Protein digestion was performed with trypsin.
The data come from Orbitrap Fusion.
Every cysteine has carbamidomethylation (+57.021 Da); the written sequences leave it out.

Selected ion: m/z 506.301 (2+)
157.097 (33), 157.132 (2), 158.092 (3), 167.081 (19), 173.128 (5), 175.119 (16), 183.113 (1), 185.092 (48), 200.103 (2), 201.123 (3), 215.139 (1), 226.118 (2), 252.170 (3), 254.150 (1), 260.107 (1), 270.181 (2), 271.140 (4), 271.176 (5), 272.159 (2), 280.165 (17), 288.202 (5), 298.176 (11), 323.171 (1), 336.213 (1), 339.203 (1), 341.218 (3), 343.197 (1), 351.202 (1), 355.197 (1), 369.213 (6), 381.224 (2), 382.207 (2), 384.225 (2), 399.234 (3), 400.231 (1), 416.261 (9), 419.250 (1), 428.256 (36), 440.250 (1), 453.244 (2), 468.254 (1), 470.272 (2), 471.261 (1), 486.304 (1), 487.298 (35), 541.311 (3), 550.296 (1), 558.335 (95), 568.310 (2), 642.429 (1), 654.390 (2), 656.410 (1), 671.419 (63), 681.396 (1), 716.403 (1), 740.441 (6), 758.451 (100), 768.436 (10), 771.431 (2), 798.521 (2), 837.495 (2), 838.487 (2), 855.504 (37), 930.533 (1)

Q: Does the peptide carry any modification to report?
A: No, there is none to report.

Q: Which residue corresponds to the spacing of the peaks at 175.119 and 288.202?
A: The difference is 113.083, which corresponds to leucine or isoleucine (L/I), residue mass 113.084.

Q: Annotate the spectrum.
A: y1 = 175.12, y2 = 288.20, y3 = 416.26, y4 = 487.30, y5 = 558.34, y6 = 671.42, y6++ = 336.21, y7 = 758.45, y8 = 855.50, y8++ = 428.26, b2 = 157.10, b3 = 254.15, y1-NH3 = 158.09, y2-NH3 = 271.18, y3-NH3 = 399.23, y4-NH3 = 470.27, y5-NH3 = 541.31, y6-NH3 = 654.39, y7-H2O = 740.44, y8-H2O++ = 419.25, b4-H2O = 323.17, int PS-H2O = 167.08, int SI-CO = 173.13, int SI-H2O = 183.11, int PS = 185.09, int AQ = 200.10, int SI = 201.12, int AAQ = 271.14, int SIA = 272.16, int PSI-H2O = 280.17, int PSI = 298.18, int SIAA = 343.20, int PSIA = 369.21, int IAAQ = 384.23, int PSIAA = 440.25, int PSIAAQ = 568.31

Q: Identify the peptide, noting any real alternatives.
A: GVPSIAAQLR
Certainty: very high
Lower-ranked matches: -

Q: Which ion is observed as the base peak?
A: The peak at m/z 758.451 is y7: the last 7 residues (SIAAQLR), charge 1+.